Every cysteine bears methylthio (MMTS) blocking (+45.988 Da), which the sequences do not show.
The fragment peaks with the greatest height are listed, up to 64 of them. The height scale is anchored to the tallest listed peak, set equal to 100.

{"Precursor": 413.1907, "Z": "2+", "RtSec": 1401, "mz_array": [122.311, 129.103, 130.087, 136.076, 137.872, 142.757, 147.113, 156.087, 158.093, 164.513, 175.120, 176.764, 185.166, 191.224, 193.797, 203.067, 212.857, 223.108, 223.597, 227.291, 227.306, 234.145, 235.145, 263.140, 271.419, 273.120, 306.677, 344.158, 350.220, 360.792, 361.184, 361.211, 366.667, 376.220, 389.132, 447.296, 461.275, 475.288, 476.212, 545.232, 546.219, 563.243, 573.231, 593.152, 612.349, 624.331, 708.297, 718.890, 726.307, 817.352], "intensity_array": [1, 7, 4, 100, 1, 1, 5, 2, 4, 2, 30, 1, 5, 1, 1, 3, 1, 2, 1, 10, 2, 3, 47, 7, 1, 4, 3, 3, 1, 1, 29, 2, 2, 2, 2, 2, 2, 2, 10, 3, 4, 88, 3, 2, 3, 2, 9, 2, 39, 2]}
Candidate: VYDSDAR
Assignment confidence: fair
Other contenders: VYSDDAR [speculative]
Measured neutral mass: 824.367 Da
Peak assignments (top candidate): 175.120 (y1), 361.184 (y3), 563.243 (y5), 726.307 (y6), 263.140 (b2), 158.093 (y1-NH3), 344.158 (y3-NH3), 545.232 (y5-H2O), 546.219 (y5-NH3), 273.120 (y5-H2O++), 708.297 (y6-H2O), 235.145 (a2), 203.067 (internal-DS), 389.132 (internal-DSDA), 136.076 (imm Y)

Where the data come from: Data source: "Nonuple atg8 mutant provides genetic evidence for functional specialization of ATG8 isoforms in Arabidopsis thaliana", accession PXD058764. organism=Arabidopsis thaliana. Sample conditions: strain: Col-0; material: seedlings, 7-day-old; extract: streptavidin pull-down of biotinylated proteins, on-bead trypsin digest. enzyme=trypsin. Spectra were acquired by HCD fragmentation; the instrument was Orbitrap Exploris 480.